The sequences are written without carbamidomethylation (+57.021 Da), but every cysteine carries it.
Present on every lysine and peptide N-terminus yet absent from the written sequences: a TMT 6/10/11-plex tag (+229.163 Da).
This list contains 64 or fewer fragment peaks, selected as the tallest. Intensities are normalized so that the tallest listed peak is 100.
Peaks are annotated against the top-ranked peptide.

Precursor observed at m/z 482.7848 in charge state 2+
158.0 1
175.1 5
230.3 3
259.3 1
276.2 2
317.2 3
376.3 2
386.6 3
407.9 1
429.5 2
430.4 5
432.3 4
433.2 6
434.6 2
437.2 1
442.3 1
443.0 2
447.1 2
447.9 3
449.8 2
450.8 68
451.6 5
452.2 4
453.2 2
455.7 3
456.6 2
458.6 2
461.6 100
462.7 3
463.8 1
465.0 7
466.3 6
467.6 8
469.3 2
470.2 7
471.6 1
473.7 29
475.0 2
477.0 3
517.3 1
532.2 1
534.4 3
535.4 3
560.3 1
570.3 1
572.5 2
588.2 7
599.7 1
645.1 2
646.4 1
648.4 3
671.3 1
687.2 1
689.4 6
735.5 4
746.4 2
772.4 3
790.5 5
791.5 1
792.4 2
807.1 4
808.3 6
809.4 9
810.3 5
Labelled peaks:
mz,ion
175.1,y1
317.2,b1
473.7,precursor-H2O²⁺
648.4,y6
689.4,b5
772.4,b6-H2O
790.5,b6
791.5,b6 iso1
Matches:
- SLSATTR [0.99]
PTMs: only the fixed ones; Chemical formula: C37[13C]4H74N11[15N]O14; Theoretical neutral mass: 963.5552 Da; Mass error: -0.2 ppm; Matched intensity: 14%; Bonds covered: 3 of 6; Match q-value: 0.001; Protein: guanylate kinase (PAPYR_2132, A0ABQ8USY2); Precursor neutral mass: 963.555 Da; Cleavage: one end was not made by the enzyme

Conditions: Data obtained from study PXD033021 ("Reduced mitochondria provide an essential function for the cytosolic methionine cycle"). The specimen is from Paratrimastix pyriformis. Recorded for this sample: material: cells; tmt channels: differential centrifugation subcellular fractions (LOPIT). Digestion was done with trypsin. For these measurements the instrument was Orbitrap Fusion and fragmentation was done by CID. Fragments were measured at unit resolution, so match them within 0.5 m/z.